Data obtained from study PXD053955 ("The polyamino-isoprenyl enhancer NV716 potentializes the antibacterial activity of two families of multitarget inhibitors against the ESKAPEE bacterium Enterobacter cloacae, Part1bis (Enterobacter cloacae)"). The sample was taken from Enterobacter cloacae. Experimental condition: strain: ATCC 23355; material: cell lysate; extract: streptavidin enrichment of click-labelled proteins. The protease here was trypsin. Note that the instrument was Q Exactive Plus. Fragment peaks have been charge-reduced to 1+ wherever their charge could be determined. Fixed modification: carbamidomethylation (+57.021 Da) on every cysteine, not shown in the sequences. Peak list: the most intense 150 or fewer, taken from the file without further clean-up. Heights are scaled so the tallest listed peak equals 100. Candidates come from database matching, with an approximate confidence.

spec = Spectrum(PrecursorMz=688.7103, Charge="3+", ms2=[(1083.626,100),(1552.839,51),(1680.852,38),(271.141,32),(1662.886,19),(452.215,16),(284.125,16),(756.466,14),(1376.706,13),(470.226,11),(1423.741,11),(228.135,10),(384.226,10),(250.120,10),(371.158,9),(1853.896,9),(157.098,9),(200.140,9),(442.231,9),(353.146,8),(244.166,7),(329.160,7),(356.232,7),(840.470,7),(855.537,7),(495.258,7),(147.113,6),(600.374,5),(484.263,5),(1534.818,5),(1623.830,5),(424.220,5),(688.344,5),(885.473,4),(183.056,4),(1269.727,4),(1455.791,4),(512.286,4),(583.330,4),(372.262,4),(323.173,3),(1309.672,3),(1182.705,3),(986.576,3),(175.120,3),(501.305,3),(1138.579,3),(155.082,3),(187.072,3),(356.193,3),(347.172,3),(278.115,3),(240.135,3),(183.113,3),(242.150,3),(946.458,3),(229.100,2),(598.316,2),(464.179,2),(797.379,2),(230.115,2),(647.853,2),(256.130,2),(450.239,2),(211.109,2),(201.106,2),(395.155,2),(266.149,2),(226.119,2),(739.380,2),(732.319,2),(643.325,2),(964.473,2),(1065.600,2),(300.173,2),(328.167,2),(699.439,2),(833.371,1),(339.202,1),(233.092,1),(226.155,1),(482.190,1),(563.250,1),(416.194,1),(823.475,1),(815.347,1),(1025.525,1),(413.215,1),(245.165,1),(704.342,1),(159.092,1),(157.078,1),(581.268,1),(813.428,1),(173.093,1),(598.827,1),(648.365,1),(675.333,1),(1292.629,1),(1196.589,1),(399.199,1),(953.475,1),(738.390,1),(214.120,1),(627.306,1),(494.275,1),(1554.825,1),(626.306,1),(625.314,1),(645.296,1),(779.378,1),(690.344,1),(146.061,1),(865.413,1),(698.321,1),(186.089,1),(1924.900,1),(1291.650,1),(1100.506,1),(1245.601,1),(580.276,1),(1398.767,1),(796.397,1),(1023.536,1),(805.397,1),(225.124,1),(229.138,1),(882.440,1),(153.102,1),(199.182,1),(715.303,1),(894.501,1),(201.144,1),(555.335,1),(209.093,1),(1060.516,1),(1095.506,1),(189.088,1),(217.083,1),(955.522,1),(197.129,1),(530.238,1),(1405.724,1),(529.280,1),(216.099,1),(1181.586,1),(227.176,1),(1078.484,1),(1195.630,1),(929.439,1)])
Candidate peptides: {"GVNLQPGESVPMVGVVEKPK": "confident, 99%"}
Modified residues: none
Formula: C91H154N24O28S
Error: +0.3 ppm
Share of listed intensity explained: 60%
Source protein: UTP--glucose-1-phosphate uridylyltransferase (galU, A0A7H8UG95)
Interpreted peaks: y1 at 147.113, y2 at 244.166, y3 at 372.262, y4 at 501.305, y5 at 600.374, y6 at 699.439, y7 at 756.466, y8 at 855.537, y9 at 986.576, y10 at 1083.626, y11 at 1182.705, y12 at 1269.727, y13 at 1398.767, y14 at 1455.791, y15 at 1552.839, b2 at 157.098, b3 at 271.141, b4 at 384.226, b5 at 512.286, b9 at 882.440, y2-H2O at 226.155, y4-H2O 2+ at 242.150, y16-H2O at 1662.886, b5-H2O at 494.275, b5-NH3 at 495.258, b9-NH3 at 865.413, b10-NH3 at 964.473, b13-NH3 at 1291.650, a4 at 356.232, int(PG) at 155.082, int(GE) at 187.072, int(ES-CO) at 189.088, int(VP) at 197.129, int(NL-CO) at 200.140, int(PM-CO) at 201.106, int(VN) at 214.120, int(ES) at 217.083, int(QP) at 226.119, int(NL) at 228.135, int(PM) at 229.100, int(PGE) at 284.125, int(VPM) at 328.167, int(LQP) at 339.202, int(NLQ) at 356.193, int(PGES) at 371.158, int(PGESV) at 470.226, int(PMVGV) at 484.263, int(PMVGVV) at 583.330, int(NL-CO) M+1 at 201.144, int(NL) M+1 at 229.138